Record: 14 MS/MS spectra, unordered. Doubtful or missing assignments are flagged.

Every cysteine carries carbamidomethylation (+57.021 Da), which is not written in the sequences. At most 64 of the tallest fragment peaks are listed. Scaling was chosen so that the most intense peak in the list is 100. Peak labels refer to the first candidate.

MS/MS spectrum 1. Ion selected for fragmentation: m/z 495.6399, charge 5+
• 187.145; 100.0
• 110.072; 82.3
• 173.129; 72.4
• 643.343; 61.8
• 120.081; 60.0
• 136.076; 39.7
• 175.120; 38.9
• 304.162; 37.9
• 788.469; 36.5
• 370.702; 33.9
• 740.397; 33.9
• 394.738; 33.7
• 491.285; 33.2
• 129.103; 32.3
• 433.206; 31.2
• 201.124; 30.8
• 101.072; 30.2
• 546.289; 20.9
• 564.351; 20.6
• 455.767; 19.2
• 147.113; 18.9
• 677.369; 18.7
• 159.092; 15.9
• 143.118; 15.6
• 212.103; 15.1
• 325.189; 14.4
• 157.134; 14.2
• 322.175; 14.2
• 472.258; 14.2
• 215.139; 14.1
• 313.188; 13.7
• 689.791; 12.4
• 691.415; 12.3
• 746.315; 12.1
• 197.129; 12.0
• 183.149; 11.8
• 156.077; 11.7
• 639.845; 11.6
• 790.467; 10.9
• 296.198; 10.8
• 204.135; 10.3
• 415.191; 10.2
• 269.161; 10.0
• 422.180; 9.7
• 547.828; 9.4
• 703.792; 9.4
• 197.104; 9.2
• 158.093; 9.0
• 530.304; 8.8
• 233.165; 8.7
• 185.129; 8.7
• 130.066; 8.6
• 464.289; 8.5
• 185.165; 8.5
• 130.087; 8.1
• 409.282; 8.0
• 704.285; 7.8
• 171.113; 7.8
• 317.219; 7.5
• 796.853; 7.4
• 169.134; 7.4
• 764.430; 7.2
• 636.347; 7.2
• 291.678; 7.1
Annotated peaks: nothing assigned
First choice: no peptide assigned

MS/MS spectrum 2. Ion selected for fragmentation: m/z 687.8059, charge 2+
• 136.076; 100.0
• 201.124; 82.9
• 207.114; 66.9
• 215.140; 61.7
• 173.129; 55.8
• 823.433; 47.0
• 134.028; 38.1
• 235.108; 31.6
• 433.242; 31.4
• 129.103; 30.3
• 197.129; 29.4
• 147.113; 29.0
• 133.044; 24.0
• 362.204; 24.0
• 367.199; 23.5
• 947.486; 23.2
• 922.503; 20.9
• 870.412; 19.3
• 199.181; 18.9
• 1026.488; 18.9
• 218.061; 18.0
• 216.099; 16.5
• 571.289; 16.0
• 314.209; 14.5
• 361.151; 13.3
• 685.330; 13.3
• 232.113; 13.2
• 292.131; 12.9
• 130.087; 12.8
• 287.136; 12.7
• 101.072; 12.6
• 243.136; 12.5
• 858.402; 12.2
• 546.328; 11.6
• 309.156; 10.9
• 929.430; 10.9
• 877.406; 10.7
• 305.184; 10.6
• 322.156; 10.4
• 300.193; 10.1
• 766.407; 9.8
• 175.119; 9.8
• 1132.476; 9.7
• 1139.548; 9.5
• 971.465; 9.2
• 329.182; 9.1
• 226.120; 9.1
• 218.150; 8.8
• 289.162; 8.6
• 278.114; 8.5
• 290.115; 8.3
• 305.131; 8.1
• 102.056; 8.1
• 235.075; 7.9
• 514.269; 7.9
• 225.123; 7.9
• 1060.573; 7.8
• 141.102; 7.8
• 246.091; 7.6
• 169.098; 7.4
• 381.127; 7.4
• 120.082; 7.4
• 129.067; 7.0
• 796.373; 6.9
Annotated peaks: nothing assigned
First choice: no peptide assigned

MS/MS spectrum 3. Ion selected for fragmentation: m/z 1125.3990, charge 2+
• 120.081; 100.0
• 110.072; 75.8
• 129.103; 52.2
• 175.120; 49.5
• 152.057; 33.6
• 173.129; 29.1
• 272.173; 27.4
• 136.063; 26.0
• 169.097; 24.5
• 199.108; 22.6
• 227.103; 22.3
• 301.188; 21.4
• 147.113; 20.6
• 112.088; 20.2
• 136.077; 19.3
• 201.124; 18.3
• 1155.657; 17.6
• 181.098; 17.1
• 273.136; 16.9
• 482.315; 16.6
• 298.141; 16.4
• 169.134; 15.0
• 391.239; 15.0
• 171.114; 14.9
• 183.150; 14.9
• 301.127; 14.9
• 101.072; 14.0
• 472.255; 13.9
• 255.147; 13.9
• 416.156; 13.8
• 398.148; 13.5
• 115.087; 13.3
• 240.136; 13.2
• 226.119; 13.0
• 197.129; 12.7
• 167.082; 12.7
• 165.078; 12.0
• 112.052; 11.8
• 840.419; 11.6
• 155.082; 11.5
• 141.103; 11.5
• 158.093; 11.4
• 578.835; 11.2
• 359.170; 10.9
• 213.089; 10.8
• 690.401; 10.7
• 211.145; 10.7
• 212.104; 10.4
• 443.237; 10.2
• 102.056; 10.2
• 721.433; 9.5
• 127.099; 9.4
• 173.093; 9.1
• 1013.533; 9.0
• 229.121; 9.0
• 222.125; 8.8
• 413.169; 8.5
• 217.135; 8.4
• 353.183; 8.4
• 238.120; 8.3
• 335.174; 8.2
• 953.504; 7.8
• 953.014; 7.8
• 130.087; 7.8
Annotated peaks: nothing assigned
First choice: not identified

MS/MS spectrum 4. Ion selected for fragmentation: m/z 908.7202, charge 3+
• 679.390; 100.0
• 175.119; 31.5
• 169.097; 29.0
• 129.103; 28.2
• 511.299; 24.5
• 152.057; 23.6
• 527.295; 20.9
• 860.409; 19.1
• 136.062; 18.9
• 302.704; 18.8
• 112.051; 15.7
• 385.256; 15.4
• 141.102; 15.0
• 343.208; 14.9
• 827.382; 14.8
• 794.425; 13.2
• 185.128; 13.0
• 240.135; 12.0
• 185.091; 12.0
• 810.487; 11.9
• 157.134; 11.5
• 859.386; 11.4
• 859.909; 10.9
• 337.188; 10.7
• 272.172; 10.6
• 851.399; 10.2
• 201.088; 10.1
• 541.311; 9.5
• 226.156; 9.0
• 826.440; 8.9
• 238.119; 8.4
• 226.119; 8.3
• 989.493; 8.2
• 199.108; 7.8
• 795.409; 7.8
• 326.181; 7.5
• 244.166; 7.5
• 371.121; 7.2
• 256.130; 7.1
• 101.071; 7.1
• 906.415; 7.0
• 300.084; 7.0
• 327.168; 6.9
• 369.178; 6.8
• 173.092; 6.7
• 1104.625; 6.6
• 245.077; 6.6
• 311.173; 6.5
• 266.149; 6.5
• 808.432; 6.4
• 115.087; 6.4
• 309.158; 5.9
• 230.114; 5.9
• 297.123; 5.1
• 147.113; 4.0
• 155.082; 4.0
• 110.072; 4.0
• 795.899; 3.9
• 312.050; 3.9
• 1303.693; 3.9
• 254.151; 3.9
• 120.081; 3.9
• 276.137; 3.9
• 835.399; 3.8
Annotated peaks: nothing assigned
First choice: none found

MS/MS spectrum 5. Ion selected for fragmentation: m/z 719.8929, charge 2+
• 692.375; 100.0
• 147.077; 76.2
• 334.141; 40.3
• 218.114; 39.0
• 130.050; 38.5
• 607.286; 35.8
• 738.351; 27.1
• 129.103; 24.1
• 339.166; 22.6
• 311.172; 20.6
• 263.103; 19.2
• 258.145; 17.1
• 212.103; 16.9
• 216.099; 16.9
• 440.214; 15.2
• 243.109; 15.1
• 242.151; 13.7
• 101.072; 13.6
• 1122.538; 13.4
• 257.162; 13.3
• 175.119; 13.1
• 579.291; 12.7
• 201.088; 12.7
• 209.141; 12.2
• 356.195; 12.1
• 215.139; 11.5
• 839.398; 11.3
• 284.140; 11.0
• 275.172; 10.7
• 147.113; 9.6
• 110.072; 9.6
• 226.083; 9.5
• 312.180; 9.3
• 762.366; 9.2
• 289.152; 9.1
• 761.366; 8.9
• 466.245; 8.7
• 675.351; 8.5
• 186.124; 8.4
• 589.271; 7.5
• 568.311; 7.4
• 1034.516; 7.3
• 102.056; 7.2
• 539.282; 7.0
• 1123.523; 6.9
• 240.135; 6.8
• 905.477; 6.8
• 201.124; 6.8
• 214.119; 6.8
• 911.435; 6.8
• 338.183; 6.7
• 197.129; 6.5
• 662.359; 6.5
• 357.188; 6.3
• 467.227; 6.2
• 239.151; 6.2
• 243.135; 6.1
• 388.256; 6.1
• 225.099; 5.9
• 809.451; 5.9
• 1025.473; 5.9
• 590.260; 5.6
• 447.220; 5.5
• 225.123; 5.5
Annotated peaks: nothing assigned
First choice: no confident match

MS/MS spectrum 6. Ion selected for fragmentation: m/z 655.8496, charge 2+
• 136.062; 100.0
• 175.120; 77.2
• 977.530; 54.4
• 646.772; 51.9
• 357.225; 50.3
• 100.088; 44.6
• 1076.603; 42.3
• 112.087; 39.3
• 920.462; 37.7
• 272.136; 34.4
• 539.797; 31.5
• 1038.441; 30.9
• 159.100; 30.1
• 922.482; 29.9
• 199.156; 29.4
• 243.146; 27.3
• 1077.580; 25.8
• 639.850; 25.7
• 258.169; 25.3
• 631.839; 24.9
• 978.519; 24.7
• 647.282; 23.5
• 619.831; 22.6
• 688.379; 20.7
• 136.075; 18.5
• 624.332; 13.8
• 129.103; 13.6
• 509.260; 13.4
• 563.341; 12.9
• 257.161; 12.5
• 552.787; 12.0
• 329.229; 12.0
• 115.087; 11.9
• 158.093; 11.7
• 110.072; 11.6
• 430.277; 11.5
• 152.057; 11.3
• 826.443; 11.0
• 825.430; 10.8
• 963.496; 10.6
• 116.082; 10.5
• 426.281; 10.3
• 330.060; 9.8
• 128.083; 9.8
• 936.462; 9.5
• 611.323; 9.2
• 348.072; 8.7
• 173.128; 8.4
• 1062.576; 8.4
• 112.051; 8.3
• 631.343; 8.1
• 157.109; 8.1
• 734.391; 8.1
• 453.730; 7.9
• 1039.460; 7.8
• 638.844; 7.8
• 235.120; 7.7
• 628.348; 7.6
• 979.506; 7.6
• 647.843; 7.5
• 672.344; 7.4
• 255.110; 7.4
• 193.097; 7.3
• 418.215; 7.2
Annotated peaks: nothing assigned
First choice: unidentified

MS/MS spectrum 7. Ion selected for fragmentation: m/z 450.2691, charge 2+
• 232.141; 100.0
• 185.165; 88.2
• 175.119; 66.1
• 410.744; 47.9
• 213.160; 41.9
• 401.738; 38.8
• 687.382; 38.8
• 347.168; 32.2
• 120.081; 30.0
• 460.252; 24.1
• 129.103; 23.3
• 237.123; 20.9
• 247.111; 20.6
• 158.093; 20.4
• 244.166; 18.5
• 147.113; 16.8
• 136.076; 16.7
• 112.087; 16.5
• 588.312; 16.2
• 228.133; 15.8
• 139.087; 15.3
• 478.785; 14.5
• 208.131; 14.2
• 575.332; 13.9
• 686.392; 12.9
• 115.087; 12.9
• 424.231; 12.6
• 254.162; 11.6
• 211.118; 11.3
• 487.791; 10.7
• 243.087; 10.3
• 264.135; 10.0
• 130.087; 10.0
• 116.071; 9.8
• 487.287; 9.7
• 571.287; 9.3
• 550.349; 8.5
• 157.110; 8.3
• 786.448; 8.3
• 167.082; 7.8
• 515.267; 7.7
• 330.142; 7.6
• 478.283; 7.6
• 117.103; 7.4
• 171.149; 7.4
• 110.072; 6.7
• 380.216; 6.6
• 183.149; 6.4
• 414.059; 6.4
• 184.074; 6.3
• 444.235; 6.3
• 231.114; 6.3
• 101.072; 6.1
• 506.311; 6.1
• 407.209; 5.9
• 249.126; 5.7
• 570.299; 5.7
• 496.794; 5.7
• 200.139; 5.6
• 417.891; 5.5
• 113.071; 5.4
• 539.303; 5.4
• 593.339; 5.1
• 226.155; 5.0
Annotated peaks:
175.119,y1 +R
588.312,y5
687.382,y6 +V
786.448,y7 +V
213.160,b2 +LV
157.110,y1-H2O
158.093,y1-NH3
570.299,y5-H2O
571.287,y5-NH3
185.165,a2
101.072,imm. Q
112.087,imm. R-NH3
First choice: LVVDIGQR (confidence 65%)

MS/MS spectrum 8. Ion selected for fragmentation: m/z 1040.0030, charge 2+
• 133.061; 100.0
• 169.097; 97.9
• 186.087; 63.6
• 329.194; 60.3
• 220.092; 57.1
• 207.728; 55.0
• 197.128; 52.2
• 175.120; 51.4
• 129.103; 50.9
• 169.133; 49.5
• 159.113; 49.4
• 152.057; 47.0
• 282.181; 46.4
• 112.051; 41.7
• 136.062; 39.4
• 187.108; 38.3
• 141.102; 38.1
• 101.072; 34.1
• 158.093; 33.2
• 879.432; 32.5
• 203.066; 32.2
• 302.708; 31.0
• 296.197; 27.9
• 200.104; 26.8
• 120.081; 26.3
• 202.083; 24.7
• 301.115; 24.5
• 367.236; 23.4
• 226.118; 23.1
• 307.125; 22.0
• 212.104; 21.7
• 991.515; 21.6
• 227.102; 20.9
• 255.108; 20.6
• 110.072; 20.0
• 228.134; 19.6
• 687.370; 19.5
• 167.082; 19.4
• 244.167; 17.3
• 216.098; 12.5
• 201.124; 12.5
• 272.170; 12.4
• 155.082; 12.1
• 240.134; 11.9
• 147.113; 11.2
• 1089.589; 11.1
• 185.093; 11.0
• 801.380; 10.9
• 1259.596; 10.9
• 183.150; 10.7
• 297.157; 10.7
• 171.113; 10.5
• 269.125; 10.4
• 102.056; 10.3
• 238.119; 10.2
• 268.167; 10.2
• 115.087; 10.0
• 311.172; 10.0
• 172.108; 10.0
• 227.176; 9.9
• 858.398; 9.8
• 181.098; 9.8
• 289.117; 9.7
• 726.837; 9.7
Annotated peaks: nothing assigned
First choice: unidentified

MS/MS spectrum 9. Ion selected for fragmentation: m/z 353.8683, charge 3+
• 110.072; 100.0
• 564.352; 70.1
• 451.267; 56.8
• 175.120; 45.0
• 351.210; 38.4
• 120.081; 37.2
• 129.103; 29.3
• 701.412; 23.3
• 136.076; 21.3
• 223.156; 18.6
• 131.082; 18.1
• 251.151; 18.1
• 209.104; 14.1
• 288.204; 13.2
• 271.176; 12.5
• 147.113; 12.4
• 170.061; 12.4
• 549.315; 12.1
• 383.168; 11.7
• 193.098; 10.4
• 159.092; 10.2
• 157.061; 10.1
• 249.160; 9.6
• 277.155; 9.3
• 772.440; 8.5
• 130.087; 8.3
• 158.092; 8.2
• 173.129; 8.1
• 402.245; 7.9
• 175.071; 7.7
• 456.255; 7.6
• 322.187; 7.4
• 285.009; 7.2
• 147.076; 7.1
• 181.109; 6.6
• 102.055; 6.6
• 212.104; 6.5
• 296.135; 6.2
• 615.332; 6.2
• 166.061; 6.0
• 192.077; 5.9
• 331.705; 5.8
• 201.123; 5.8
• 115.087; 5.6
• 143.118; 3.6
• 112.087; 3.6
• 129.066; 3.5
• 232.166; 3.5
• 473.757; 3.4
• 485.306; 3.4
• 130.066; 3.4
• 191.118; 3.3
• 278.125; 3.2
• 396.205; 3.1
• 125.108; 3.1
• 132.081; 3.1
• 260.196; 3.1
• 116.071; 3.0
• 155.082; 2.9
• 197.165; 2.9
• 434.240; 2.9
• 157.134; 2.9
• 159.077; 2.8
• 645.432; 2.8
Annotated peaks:
175.120,y1 +R
772.440,y6
473.757,y8 2+ +SS
201.123,b2 +IS
158.092,y1-NH3
434.240,b8-H2O 2+
173.129,a2
102.055,imm. E
112.087,imm. R-NH3
First choice: ISSLREQAR (confidence 35%)

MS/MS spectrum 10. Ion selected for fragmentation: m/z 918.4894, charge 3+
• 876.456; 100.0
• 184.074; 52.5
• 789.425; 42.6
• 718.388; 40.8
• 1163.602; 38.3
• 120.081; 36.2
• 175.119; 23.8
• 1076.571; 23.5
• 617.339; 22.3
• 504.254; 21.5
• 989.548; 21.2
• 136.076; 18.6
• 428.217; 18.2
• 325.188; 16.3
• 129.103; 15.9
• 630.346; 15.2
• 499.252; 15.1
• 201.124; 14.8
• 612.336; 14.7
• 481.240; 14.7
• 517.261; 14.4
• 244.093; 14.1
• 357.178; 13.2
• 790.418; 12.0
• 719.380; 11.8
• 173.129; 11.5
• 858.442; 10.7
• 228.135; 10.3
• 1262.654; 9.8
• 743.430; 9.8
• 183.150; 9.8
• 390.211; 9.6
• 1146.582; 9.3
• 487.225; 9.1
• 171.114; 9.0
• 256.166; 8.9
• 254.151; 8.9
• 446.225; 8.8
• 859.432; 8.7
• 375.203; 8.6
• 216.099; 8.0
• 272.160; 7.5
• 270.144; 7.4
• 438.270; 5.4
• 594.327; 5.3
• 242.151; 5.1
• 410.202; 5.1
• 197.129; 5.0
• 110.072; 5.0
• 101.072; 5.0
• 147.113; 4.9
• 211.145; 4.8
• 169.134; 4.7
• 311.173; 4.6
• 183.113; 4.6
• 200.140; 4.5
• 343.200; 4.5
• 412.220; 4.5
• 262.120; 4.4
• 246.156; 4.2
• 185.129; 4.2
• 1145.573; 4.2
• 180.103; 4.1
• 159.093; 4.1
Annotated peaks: nothing assigned
First choice: no confident match

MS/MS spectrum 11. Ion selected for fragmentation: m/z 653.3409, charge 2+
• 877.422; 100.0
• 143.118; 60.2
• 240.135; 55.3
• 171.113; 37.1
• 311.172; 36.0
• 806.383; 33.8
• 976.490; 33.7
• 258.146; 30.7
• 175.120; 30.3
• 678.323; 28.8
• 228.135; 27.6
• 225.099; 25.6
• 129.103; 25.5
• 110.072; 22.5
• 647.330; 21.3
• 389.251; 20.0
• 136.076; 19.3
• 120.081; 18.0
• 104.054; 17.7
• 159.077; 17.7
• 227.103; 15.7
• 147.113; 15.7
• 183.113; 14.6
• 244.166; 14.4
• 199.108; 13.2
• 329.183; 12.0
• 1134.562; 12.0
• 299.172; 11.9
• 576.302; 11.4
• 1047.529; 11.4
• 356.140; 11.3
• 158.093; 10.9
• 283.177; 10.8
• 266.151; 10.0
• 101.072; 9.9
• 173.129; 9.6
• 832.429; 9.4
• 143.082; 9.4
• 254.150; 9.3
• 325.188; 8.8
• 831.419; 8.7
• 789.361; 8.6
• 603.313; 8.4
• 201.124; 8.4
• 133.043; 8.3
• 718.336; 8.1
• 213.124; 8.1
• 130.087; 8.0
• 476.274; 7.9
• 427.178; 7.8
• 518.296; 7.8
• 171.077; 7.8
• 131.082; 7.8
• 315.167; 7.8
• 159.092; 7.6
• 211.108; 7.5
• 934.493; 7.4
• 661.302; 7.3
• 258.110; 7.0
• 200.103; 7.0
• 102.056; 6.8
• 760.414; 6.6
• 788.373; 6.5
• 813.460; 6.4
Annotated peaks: nothing assigned
First choice: no peptide assigned

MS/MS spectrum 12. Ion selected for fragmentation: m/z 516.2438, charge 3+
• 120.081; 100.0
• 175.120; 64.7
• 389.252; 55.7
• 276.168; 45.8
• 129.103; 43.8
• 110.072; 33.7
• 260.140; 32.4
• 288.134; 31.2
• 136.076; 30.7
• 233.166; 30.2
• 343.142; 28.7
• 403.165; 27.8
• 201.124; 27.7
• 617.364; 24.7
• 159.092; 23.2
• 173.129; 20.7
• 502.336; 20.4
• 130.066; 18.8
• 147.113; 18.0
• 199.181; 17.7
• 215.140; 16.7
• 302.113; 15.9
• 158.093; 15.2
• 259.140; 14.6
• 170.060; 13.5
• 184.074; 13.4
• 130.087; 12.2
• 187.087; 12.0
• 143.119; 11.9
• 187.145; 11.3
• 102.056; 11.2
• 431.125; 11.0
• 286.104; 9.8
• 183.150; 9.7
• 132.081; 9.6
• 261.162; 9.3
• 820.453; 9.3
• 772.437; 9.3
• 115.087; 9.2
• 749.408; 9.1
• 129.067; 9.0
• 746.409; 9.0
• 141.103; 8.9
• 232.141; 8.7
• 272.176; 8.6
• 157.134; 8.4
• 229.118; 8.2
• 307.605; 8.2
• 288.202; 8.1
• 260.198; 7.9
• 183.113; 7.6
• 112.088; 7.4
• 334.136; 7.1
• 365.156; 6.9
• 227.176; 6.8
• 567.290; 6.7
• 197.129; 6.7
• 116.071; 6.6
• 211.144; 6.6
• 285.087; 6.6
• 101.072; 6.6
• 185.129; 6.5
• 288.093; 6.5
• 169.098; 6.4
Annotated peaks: nothing assigned
First choice: no peptide assigned

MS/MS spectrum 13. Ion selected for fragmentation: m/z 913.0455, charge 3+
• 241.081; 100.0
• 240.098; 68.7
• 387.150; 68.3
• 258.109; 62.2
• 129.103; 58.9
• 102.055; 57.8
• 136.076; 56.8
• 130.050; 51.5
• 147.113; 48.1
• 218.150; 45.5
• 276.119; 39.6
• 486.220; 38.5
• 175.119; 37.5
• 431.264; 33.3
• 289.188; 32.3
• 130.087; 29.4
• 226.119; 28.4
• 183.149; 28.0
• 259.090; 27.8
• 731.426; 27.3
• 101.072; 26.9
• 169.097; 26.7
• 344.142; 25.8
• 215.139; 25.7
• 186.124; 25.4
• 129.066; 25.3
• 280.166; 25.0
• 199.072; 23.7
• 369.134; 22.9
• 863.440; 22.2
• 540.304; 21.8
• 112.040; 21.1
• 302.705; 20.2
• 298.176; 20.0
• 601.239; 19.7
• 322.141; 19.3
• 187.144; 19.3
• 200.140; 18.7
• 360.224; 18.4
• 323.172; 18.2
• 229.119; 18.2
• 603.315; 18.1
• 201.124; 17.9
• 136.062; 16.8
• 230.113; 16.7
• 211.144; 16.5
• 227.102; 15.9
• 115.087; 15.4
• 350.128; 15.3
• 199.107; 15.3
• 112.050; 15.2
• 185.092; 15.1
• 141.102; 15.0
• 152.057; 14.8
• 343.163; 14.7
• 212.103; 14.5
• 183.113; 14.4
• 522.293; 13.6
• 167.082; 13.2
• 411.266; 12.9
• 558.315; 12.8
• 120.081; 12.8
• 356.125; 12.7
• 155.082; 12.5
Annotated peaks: nothing assigned
First choice: no confident match

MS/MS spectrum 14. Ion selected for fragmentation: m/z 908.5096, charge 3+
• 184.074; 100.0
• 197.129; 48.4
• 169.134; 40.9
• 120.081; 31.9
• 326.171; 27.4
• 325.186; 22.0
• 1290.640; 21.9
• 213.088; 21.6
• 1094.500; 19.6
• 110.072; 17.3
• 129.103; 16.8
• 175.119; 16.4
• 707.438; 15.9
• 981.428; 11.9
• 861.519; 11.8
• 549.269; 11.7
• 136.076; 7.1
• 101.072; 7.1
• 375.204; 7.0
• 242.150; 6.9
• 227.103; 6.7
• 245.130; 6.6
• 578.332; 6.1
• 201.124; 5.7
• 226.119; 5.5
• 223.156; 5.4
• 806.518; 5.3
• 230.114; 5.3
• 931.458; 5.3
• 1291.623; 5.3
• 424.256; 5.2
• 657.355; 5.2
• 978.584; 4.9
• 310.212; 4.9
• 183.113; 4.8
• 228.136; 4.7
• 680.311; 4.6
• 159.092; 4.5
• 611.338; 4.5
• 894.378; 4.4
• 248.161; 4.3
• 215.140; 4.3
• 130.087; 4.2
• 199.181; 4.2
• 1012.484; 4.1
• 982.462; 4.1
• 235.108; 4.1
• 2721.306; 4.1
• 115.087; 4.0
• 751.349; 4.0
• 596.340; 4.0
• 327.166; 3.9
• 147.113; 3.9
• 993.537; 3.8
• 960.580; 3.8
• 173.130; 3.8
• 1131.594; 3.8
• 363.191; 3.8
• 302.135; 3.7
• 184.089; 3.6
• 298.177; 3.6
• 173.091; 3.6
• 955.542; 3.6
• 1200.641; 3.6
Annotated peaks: nothing assigned
First choice: unknown

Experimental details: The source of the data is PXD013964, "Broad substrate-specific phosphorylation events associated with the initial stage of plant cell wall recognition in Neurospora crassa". The biological source of the sample is Neurospora crassa. Proteins were digested with trypsin. These spectra were measured on Q Exactive.